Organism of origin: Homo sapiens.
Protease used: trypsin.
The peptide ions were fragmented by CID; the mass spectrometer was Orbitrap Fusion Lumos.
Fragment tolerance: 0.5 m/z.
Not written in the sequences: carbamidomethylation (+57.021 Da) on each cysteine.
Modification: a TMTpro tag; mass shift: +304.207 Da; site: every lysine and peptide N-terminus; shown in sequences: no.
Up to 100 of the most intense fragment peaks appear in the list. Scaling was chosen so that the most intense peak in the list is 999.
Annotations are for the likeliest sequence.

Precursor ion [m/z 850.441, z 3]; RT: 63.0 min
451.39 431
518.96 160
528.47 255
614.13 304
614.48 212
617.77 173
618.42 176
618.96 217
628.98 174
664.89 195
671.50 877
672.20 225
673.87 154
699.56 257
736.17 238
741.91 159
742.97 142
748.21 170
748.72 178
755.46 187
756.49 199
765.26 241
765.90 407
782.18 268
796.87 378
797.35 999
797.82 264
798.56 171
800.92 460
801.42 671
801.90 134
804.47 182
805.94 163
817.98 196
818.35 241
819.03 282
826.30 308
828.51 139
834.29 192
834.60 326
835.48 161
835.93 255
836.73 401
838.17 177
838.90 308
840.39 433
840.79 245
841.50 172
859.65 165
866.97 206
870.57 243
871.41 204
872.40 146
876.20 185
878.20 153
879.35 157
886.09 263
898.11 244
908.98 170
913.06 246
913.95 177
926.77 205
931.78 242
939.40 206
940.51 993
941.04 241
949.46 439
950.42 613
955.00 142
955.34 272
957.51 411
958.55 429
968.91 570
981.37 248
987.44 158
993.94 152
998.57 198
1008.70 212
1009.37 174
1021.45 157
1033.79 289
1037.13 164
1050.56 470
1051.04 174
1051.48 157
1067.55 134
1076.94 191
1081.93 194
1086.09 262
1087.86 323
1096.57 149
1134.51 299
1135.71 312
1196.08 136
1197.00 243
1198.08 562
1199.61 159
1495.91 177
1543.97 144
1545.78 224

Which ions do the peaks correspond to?
y1: 451.39
y3: 671.50
y4: 834.60
y5: 949.46
y7: 1134.51
y10: 1495.91
y10^2+: 748.72
y11^2+: 797.35
y12^2+: 840.39
y13^2+: 898.11
b4: 755.46
b5: 870.57
b6: 957.51
b12^2+: 800.92
b15^2+: 968.91
y2 or a3: 614.13
y4 isotope: 835.48

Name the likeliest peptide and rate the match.
#1 SHLIDSPPTYNADYGYK: 99%

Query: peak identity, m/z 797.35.
It is y11^2+ at m/z 797.35: the last 11 residues (PPTYNADYGYK), charge 2+.

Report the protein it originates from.
Prostaglandin G/H synthase 2 (PTGS2, P35354), residues 107 to 123.

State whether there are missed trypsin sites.
No, none.

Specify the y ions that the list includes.
y1, y3, y4, y5, y7, y10, y11, y12 and y13.